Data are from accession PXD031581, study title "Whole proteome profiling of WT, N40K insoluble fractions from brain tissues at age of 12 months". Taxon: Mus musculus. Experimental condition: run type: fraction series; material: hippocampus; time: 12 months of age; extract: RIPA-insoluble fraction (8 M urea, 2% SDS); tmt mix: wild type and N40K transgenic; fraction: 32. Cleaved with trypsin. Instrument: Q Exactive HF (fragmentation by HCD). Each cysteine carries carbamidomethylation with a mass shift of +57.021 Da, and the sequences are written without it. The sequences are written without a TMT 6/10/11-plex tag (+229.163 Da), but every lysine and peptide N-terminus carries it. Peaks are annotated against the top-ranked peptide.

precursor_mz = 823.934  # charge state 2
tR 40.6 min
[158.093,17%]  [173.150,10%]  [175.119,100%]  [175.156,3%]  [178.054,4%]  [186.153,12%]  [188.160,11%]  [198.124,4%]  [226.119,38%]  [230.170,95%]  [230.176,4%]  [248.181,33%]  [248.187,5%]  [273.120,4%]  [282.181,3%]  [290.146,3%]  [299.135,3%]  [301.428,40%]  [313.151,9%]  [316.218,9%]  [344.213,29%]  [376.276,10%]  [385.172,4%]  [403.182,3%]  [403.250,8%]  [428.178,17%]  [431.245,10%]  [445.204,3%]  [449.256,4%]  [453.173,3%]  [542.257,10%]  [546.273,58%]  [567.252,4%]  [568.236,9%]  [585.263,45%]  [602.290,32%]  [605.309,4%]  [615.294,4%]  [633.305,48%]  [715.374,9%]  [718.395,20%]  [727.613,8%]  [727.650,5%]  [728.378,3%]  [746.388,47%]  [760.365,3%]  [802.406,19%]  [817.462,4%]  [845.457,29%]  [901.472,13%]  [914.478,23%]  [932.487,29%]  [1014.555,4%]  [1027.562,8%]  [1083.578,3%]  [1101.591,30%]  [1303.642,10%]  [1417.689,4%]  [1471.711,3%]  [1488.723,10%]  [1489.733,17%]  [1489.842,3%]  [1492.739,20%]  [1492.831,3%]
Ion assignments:
175.12  y1
290.15  y2
602.29  y5
715.37  y6
802.41  y7
901.47  y8
1014.56  y9
1101.59  y10
1303.64  y12
344.21  b1
431.25  b2
546.27  b3
633.31  b4
746.39  b5
845.46  b6
932.49  b7
158.09  y1-NH3
273.12  y2-NH3
585.26  y5-NH3
1083.58  y10-H2O
615.29  b4-H2O
728.38  b5-H2O
914.48  b7-H2O
1027.56  b8-H2O
316.22  a1
403.25  a2
605.31  a4
718.40  a5
817.46  a6
198.12  internal-PQ-CO
226.12  internal-PQ
313.15  internal-PQS
403.18  internal-SDSI
428.18  internal-PQSD
230.17  intact tag
Suggested sequence: NSDSIVSLPQSDR [confident, 99%]
Chemical formula: C65[13C]4H116N19[15N]O26 | Calculated mass: 1645.8474 Da | Order taken from the database: P9-S11